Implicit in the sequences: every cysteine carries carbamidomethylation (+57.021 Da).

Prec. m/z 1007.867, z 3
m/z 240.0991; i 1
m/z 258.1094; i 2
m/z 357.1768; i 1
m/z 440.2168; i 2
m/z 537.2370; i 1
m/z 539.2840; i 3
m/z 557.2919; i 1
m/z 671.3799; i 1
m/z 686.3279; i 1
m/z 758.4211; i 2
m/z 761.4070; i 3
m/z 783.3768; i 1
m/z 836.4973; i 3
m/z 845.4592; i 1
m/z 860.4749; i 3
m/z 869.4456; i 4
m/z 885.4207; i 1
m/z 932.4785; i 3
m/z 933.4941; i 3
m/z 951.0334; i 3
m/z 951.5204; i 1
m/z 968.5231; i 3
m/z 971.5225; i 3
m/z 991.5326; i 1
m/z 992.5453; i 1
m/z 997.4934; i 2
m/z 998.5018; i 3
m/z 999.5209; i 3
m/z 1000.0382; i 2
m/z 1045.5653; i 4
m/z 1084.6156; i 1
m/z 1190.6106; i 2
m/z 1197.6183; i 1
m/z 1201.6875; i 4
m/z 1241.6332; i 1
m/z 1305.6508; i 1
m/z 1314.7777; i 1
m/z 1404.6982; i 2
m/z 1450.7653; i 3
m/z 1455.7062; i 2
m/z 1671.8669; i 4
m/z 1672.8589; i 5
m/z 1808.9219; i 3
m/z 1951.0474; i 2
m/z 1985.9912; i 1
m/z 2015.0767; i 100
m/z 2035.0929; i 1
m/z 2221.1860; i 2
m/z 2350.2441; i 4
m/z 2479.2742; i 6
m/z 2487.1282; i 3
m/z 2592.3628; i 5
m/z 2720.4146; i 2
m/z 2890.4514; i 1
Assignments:
m/z 761.4070: y7+
m/z 860.4749: y8+ +V
m/z 1190.6106: y11+ +CAV
m/z 1305.6508: y12+ +D
m/z 1404.6982: y13+ +V
m/z 1671.8669: y16+ +PAV
m/z 1808.9219: y17+ +H
m/z 2035.0929: y19+ +LL
m/z 2221.1860: y21+ +SV
m/z 2350.2441: y22+ +E
m/z 2479.2742: y23+ +E
m/z 2592.3628: y24+ +L
m/z 2720.4146: y26+ +GA
m/z 1672.8589: y16+ isotope
Top hit: LSTGALEESVLLHPAVVDCAVVGLEDSLK
Confidence: 90%
Modified residues: only the fixed ones
Cleavages seen: 13 of 28
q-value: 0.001
Protein: Acyl-CoA synthetase short-chain family member 3, mitochondrial (acss3, A0A8N7TBI0)
Taxon: Danio rerio

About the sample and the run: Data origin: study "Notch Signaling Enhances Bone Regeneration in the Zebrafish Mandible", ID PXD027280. Sample: Danio rerio. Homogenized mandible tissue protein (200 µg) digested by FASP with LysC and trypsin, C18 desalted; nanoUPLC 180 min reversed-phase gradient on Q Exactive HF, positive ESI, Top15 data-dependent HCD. Recorded for this sample: material: regenerating mandible tissue. The proteins were cleaved with trypsin. Instrument: Q Exactive HF. Fragment peaks have been charge-reduced to 1+ wherever their charge could be determined.